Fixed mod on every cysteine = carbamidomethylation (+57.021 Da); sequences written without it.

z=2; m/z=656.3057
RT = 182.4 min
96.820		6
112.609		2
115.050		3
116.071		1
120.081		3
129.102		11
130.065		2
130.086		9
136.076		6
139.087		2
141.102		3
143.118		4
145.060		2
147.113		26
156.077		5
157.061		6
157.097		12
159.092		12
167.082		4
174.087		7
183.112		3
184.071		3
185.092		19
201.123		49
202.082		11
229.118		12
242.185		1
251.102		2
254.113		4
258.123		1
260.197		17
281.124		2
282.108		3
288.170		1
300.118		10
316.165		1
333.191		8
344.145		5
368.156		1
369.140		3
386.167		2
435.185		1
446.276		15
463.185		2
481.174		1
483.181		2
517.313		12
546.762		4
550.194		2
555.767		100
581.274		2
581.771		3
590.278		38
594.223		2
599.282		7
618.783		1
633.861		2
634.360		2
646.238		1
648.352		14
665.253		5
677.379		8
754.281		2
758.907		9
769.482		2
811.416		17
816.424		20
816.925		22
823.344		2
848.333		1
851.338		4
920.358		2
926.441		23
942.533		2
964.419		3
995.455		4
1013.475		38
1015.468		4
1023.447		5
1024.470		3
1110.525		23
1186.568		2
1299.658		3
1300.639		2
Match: GGSPSDYMAWLK
Certainty: 99%
PTMs: none
Elemental formula: C59H86N14O18S
Calculated mass: 1310.5965 Da
Share of listed intensity explained: 66%
Backbone bonds with an ion: 10 of 11
Measured neutral mass: 1310.597 Da
Marked peaks:
b2	115.050
y1-H2O	129.102
y1-NH3	130.086
immonium Y	136.076
int GS	145.060
y1	147.113
int SP-CO	157.097
immonium W	159.092
int SP-H2O	167.082
a3	174.087
b3-H2O	184.071
int SP	185.092
b3	202.082
y2-H2O	242.185
int AW	258.123
y2	260.197
b4-H2O	281.124
int PSD-H2O	282.108
int PSD	300.118
b5-H2O	368.156
b5	386.167
y3	446.276
int PSDY	463.185
int DYMA	481.174
b6-H2O	483.181
y4	517.313
y9-H2O 2+	546.762
y9 2+	555.767
y10-H2O 2+	590.278
int PSDYM	594.223
y10 2+	599.282
y11-H2O 2+	618.783
y5	648.352
y6	811.416
y7	926.441
y8-H2O	995.455
y8	1013.475
y9	1110.525

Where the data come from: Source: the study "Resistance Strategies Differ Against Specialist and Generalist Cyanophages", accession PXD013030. Sample details: organism: Synechococcus; treatment: uninfected. Digestion enzyme: trypsin. The instrument in this experiment was Q Exactive; ions were fragmented by HCD.